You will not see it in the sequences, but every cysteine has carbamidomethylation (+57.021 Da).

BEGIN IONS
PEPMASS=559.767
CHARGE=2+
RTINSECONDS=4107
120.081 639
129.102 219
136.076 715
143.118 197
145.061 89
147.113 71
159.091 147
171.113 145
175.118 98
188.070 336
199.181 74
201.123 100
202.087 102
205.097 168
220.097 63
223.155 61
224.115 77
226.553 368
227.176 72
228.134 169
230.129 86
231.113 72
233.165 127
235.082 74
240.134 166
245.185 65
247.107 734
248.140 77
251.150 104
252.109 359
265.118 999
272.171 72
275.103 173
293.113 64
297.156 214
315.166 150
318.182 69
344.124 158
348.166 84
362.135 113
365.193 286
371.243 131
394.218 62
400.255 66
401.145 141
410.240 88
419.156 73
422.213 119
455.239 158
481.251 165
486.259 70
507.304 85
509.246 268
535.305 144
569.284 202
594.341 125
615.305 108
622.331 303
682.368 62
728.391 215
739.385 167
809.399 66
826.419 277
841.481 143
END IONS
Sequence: EYSGINHLW
Assignment confidence: 99%
Modified residues: none | Molecular formula: C52H71N13O15 | Calculated mass: 1117.5193 Da | Precursor neutral mass: 1117.519 Da | Peptide ends: one end was not made by the enzyme | Stretches of unproven order: E1-Y2
What each peak is:
136.076  immonium Y
159.091  immonium W
205.097  y1
265.118  a2
275.103  b2-H2O
293.113  b2
318.182  y2
362.135  b3-H2O
365.193  int INH
419.156  b4-H2O
422.213  int GINH
455.239  y3
569.284  y4
682.368  y5
739.385  y6
809.399  y7-NH3
826.419  y7

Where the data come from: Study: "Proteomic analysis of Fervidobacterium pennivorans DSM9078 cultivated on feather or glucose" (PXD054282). The sample under study is from Fervidobacterium pennivorans DSM 9078. Recorded for this sample: strain: DSM 9078; genome: CP003260. Digestion of the proteins employed trypsin. Acquisition instrument: Orbitrap Exploris 480.